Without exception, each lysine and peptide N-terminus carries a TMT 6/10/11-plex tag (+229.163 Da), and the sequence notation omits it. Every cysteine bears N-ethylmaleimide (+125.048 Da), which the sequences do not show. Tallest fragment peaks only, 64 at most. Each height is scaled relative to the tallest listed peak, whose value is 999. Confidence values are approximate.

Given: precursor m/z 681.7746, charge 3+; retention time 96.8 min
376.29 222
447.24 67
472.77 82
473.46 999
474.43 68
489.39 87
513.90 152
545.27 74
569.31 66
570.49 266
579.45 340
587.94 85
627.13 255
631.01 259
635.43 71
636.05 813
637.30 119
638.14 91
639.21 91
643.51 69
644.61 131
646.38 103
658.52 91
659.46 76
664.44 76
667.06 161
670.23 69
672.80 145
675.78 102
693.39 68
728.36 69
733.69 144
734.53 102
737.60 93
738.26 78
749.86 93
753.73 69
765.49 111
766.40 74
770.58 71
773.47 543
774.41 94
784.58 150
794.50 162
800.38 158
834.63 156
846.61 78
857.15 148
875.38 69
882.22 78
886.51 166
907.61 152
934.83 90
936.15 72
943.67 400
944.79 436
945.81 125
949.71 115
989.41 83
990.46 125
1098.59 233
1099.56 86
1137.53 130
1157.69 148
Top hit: TITIDIPDVLKK
Confidence: confident, 99%
Chemical formula: C86[13C]12H170N17[15N]3O25 | Theoretical neutral mass: 2042.2960 Da | Protein: MSL complex subunit 3 (Msl3, Q9WVG9) | Protein positions: 175-186 | Taxon: Mus musculus | Observed mass: 2042.302 Da
Fragment matches: 473.46 (y4^2) | 636.05 (y7^2) | 773.47 (b5) | 579.45 (y6^2) | 570.49 (y6-H2O^2) | 1098.59 (b8) | 376.29 (y1) | 886.51 (b6) | 800.38 (y10^2) | 834.63 (b11^2) | 1157.69 (y6) | 857.15 (y11^2) | 675.78 (precursor-H2O^3) | 774.41 (b5 isotope) | 749.86 (y9^2) | 658.52 (b4) | 1099.56 (b8 isotope) | 846.61 (y3) | 545.27 (b3) | 693.39 (y8^2)

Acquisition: The sample originates from Mus musculus. The study developed a mass spectrometric method to detect selenium incorporated into proteins in place of sulfur, focusing on thermogenic adipose tissue in mice. It examined facultative selenocysteine incorporation at cysteine sites such as UCP1 C253 and the effect of dietary selenium supplementation. Enzymatic digestion was performed using trypsin. The measurements used LTQ Orbitrap Velos as the mass spectrometer and CID for fragmentation. MS2 resolution: low (0.5 m/z tolerance).